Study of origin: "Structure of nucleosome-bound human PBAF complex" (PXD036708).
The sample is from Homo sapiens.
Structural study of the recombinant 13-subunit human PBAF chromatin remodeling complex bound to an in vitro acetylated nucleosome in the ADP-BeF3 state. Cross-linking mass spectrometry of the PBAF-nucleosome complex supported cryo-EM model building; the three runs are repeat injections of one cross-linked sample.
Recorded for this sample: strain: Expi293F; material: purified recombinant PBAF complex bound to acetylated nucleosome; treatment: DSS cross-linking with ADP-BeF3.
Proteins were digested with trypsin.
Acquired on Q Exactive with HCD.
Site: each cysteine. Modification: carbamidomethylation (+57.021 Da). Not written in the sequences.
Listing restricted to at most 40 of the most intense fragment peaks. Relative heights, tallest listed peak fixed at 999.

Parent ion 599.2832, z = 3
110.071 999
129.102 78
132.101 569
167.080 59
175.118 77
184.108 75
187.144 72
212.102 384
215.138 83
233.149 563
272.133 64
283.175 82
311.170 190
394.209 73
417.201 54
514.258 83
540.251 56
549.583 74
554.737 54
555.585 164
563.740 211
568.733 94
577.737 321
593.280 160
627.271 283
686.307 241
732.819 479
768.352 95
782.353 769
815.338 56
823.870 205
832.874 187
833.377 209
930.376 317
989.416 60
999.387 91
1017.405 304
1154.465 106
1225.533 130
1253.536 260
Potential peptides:
#1 RDLEGDEDSHVPNVTL [firm]
Formula: C74H118N22O30
Share of listed intensity explained: 85%
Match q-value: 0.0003
Protein match: Protein polybromo-1 (PBRM1, Q86U86)
Taxon: Homo sapiens
Neutral mass: 1794.828 Da
Termini: one end was not made by the enzyme
Peak labels:
132.101 y1
233.149 y2
272.133 b2
514.258 b4
686.307 b6
930.376 b8
1017.405 b9
1154.465 b10
577.737 b10^2
1253.536 b11
627.271 b11^2
732.819 b13^2
782.353 b14^2
832.874 b15^2
215.138 y2-H2O
184.108 b3-H2O^2
568.733 b10-H2O^2
823.870 b15-H2O^2
989.416 a9
1225.533 a11
593.280 parent-H2O^3
212.102 PN internal
311.170 VPN internal
110.071 Imm-H
833.377 b15^2 iso1